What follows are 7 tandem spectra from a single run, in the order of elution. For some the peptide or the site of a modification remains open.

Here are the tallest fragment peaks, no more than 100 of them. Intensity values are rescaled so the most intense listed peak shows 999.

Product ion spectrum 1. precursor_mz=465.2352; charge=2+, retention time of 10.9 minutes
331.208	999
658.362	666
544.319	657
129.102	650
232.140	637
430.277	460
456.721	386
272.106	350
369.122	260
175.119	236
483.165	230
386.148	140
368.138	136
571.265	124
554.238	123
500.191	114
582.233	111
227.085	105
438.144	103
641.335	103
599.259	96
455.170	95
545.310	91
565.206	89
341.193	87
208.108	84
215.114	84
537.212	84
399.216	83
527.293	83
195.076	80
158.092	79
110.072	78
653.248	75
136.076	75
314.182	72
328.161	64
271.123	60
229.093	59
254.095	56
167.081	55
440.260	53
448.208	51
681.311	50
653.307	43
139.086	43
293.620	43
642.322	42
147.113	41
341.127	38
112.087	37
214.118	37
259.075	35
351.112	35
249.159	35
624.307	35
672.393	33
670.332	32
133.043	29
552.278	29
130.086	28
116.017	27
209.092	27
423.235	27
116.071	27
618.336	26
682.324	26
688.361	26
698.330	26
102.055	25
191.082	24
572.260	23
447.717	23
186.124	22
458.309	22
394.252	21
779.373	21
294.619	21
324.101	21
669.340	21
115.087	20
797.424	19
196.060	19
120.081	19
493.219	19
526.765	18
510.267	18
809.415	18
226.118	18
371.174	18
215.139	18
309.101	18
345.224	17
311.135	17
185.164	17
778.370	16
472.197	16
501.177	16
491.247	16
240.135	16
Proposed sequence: C(pyrocam)KNNVVGR (0.70); something unlisted (0.30)
Peak identities: 112.087 is imm. R-NH3 | 116.017 is a1 | 158.092 is y1-NH3 | 175.119 is y1 | 186.124 is internal-NV-CO | 214.118 is internal-NV | 215.114 is y2-NH3 | 229.093 is internal-NN | 232.140 is y2 | 254.095 is b2-H2O | 272.106 is b2 | 314.182 is y3-NH3 | 328.161 is internal-NNV | 331.208 is y3 | 368.138 is b3-H2O | 369.122 is b3-NH3 | 386.148 is b3 | 430.277 is y4 | 456.721 is precursor-NH3^2+ | 472.197 is a4 | 483.165 is b4-NH3 | 500.191 is b4 | 527.293 is y5-NH3 | 544.319 is y5 | 571.265 is a5 | 582.233 is b5-NH3 | 599.259 is b5 | 641.335 is y6-NH3 | 658.362 is y6 | 670.332 is a6 | 698.330 is b6

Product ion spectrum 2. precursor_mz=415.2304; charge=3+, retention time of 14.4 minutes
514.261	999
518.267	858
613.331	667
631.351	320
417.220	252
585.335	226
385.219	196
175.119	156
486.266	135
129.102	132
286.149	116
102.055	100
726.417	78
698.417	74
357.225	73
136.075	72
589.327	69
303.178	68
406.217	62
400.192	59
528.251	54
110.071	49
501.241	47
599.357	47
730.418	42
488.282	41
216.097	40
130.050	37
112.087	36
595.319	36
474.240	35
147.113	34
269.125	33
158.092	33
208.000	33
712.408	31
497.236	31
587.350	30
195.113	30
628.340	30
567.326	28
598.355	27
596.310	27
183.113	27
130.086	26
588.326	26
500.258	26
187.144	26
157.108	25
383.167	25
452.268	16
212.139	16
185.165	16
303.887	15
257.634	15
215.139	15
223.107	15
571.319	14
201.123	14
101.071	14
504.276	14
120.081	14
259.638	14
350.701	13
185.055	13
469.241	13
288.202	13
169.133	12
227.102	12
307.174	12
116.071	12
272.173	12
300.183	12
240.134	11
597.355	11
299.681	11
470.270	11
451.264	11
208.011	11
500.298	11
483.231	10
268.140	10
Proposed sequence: RQ(deam)VEVLTNQR (0.90)
Peak identities: 101.071 is imm. Q | 102.055 is imm. E | 112.087 is imm. R-NH3 | 157.108 is y1-H2O | 158.092 is y1-NH3 | 175.119 is y1 | 187.144 is internal-LT-CO | 215.139 is internal-LT | 216.097 is internal-TN | 257.634 is b4^2+ | 259.638 is y4^2+ | 268.140 is b2-H2O | 269.125 is b2-NH3 | 286.149 is b2 | 303.178 is y2 | 357.225 is a3 | 385.219 is b3 | 400.192 is y3-NH3 | 417.220 is y3 | 486.266 is a4 | 497.236 is b4-NH3 | 500.258 is y4-H2O | 501.241 is y4-NH3 | 514.261 is b4 | 518.267 is y4 | 585.335 is a5 | 595.319 is b5-H2O | 596.310 is b5-NH3 | 613.331 is b5 | 631.351 is y5 | 698.417 is a6 | 712.408 is y6-H2O | 726.417 is b6 | 730.418 is y6

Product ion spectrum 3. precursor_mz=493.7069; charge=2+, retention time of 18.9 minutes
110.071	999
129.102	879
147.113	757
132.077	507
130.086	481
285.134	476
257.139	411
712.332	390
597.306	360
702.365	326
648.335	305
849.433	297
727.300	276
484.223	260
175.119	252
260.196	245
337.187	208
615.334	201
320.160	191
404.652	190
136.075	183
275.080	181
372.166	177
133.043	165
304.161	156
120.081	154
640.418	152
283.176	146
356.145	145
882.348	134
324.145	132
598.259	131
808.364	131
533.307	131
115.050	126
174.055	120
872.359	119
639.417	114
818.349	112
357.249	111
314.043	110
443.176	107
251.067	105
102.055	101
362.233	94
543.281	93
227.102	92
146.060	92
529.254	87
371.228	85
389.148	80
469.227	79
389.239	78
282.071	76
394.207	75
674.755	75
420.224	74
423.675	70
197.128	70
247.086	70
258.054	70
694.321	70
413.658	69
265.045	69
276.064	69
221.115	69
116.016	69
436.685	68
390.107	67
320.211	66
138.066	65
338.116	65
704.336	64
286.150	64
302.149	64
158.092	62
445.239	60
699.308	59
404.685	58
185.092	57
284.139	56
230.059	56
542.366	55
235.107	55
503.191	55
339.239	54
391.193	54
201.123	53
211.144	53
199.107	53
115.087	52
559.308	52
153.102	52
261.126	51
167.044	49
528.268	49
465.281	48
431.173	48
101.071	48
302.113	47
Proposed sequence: NC(cam)DLM(ox)W(kyn)K (0.90)
Peak identities: 129.102 is y1-H2O | 130.086 is y1-NH3 | 133.043 is imm. C(cam) | 147.113 is y1 | 247.086 is a2 | 258.054 is b2-NH3 | 275.080 is b2 | 320.160 is y2-NH3 | 337.187 is y2 | 389.148 is internal-C(cam)DL | 390.107 is b3 | 404.685 is y6-CH4SO^2+ | 420.224 is y3-CH4SO | 436.685 is y6^2+ | 484.223 is y3 | 503.191 is b4 | 533.307 is y4-CH4SO | 597.306 is y4 | 648.335 is y5-CH4SO | 694.321 is y5-H2O | 712.332 is y5 | 808.364 is y6-CH4SO | 872.359 is y6

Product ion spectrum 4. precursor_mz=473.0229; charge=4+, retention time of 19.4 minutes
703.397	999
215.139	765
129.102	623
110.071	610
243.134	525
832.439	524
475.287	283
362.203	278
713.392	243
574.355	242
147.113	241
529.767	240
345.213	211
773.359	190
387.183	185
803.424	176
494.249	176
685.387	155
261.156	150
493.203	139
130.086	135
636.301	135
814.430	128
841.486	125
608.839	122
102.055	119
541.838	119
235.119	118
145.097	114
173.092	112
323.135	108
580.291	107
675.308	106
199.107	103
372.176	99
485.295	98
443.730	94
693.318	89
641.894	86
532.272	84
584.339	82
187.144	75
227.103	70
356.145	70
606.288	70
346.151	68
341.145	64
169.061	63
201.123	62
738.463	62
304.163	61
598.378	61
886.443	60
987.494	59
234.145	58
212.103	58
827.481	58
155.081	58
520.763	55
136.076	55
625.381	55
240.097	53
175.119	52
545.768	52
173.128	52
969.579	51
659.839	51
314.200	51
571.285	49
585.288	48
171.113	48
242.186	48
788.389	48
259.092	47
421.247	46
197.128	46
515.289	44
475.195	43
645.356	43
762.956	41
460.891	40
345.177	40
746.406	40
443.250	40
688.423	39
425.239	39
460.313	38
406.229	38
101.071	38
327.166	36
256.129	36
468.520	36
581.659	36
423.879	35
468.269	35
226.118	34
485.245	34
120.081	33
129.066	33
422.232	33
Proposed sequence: HPEELSLLKKPRDPTK at M+1 (0.99)
Peak identities: 102.055 is imm. E | 110.071 is imm. H | 129.102 is y1-H2O | 130.086 is y1-NH3 | 147.113 is y1 | 235.119 is b2 | 345.213 is y3 | 346.151 is b3-H2O | 356.145 is internal-PEE | 372.176 is internal-EEL | 421.247 is y7^2+ | 443.250 is internal-ELSL | 468.269 is precursor-H2O^4+ | 468.520 is precursor-H2O^4+ isotope | 475.195 is b4-H2O | 485.295 is y8^2+ | 493.203 is b4 | 515.289 is b13^3+ | 541.838 is y9^2+ | 584.339 is y15^3+ | 598.378 is y10^2+ | 606.288 is b5 | 641.894 is y11^2+ | 675.308 is b6-H2O | 693.318 is b6 | 713.392 is y6 | 762.956 is y13^2+ | 788.389 is b7-H2O | 827.481 is y14^2+ | 841.486 is y7 | 969.579 is y8

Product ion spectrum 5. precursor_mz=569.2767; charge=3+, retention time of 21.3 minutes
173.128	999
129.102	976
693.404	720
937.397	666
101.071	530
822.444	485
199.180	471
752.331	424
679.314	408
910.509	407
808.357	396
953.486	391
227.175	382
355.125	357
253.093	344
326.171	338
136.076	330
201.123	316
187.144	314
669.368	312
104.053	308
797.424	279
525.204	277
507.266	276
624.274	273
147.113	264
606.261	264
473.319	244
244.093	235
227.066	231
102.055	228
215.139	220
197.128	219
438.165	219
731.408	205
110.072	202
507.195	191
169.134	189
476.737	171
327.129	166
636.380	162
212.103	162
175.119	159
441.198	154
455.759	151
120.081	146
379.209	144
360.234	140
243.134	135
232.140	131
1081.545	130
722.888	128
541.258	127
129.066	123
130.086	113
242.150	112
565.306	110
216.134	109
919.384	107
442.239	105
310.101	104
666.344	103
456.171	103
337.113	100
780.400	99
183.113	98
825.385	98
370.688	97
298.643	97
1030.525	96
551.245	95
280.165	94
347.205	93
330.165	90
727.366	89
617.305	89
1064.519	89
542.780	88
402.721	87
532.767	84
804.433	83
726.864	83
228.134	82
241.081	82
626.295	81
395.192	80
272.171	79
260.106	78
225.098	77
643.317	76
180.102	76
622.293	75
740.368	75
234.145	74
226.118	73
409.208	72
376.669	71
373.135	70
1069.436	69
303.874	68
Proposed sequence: DHGQSVQMEGYLGRK at M+1 (0.99)
Peak identities: 101.071 is imm. Q | 102.055 is imm. E | 104.053 is imm. M | 110.072 is imm. H | 129.102 is y1-H2O | 130.086 is y1-NH3 | 136.076 is imm. Y | 147.113 is y1 | 225.098 is a2 | 253.093 is b2 | 347.205 is y6^2+ | 360.234 is y3 | 376.669 is b7^2+ | 402.721 is y7-H2O^2+ | 473.319 is y4 | 507.195 is b5-H2O | 525.204 is b5 | 532.767 is y9-NH3^2+ | 606.261 is b6-H2O | 624.274 is b6 | 636.380 is y5 | 693.404 is y6 | 726.864 is y13^2+ | 727.366 is y13^2+ isotope | 752.331 is b7 | 804.433 is y7-H2O | 822.444 is y7 | 953.486 is y8 | 1064.519 is y9-NH3 | 1069.436 is b10 | 1081.545 is y9

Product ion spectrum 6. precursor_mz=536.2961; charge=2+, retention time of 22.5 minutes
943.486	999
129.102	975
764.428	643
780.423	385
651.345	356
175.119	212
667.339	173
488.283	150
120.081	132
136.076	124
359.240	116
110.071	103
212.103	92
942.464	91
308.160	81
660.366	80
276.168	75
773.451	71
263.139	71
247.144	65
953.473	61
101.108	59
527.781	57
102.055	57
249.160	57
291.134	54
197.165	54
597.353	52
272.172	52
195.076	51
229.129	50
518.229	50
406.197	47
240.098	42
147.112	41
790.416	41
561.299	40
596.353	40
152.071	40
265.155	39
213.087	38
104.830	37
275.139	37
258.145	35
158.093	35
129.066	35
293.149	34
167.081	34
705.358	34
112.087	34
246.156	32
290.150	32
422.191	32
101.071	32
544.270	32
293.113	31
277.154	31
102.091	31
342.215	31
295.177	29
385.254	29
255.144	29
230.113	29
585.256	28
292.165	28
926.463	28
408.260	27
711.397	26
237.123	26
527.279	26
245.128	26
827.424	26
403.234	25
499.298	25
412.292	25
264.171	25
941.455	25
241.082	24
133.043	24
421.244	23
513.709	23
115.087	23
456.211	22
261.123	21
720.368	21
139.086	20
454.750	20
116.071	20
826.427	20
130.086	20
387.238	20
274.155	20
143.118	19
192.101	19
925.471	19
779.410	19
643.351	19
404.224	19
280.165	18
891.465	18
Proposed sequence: unassigned

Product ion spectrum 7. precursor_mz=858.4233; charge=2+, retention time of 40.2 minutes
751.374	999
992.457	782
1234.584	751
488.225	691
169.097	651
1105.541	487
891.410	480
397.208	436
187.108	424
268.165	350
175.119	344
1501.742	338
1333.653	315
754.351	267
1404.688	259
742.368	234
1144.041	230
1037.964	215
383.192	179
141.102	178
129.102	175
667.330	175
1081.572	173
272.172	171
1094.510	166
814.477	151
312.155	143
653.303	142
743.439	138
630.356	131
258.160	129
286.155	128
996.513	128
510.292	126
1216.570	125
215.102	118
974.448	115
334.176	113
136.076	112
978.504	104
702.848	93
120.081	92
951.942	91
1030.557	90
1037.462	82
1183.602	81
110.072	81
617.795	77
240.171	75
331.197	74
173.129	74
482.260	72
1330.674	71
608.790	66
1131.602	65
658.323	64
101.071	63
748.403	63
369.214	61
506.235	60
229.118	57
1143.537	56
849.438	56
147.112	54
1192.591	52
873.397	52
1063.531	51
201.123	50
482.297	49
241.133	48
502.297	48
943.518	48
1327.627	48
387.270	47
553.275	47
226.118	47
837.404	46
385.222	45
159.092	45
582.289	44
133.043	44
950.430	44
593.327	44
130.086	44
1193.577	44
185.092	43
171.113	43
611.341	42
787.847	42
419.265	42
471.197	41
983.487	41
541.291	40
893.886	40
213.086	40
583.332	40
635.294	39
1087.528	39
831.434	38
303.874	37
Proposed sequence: DVPAVEITHTFW(ox)ER (0.75); something unlisted (0.25)
Peak identities: 110.072 is imm. H | 120.081 is imm. F | 141.102 is internal-PA-CO | 159.092 is imm. W | 169.097 is internal-PA | 171.113 is internal-AV | 175.119 is y1 | 187.108 is a2 | 201.123 is internal-VE-CO | 215.102 is b2 | 229.118 is internal-VE | 268.165 is internal-VPA | 312.155 is b3 | 383.192 is b4 | 397.208 is internal-PAVE | 482.260 is b5 | 488.225 is y3-H2O | 506.235 is y3 | 510.292 is internal-PAVEI | 553.275 is y8^2+ | 608.790 is y9-H2O^2+ | 611.341 is internal-PAVEIT | 617.795 is y9^2+ | 635.294 is y4-H2O | 653.303 is y4 | 658.323 is y10-H2O^2+ | 667.330 is y10^2+ | 702.848 is y11^2+ | 742.368 is y12-H2O^2+ | 751.374 is y12^2+ | 754.351 is y5 | 873.397 is y6-H2O | 891.410 is y6 | 974.448 is y7-H2O | 992.457 is y7 | 1063.531 is b10 | 1087.528 is y8-H2O | 1105.541 is y8 | 1192.591 is b11-H2O | 1216.570 is y9-H2O | 1234.584 is y9 | 1333.653 is y10 | 1404.688 is y11 | 1501.742 is y12

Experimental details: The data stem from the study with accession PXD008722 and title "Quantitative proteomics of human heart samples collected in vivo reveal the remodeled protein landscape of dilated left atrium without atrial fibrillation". Derived from Homo sapiens. Experimental condition: material: right atrium biopsy; clinical group: mitral valve regurgitation; fraction: 7. The protein sample was treated with trypsin for digestion. The fragmentation method was HCD, and the measurements were made on Q Exactive.